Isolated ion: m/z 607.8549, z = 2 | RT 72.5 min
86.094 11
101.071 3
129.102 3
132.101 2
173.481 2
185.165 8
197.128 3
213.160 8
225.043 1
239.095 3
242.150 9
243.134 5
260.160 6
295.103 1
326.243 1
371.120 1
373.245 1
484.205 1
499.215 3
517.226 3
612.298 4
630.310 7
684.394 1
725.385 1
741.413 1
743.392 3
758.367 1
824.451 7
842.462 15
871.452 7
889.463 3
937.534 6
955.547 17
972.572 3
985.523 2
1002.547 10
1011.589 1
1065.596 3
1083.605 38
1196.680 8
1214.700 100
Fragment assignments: 132.10 y1+; 260.16 y2+; 373.25 y3+; 889.46 y8+; 1002.55 y9+; 213.16 b2+; 326.24 b3+; 684.39 b6+; 741.41 b7+; 842.46 b8+; 955.55 b9+; 1083.61 b10+; 242.15 y2-H2O+; 243.13 y2-NH3+; 871.45 y8-H2O+; 985.52 y9-NH3+; 824.45 b8-H2O+; 937.53 b9-H2O+; 1065.60 b10-H2O+; 185.17 a2+; 1214.70 precursor+; 86.09 imm. L/I; 101.07 imm. Q
ID: VLIKDDGTLQL (99%)
Modified residues: none
Formula: C54H95N13O18
Calculated mass: 1213.6918 Da
Matched intensity: 84%
Bond coverage: 7 of 10
Protein: Contactin-associated protein 1 (CNTNAP1, P78357)
Position in protein: 1110-1120
Species: Homo sapiens

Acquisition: This sample is of Homo sapiens origin. Conditions of this sample: run type: fraction series; strain: SK-N-MC expressing HLA-A*02:01; material: cells; health: Ewing sarcoma; treatment: untreated; extract: HLA class I peptides (bb7.2 immunoprecipitation); fraction: 4. The peptides under study were measured in the absence of a protease digestion step. Acquired on Orbitrap Fusion.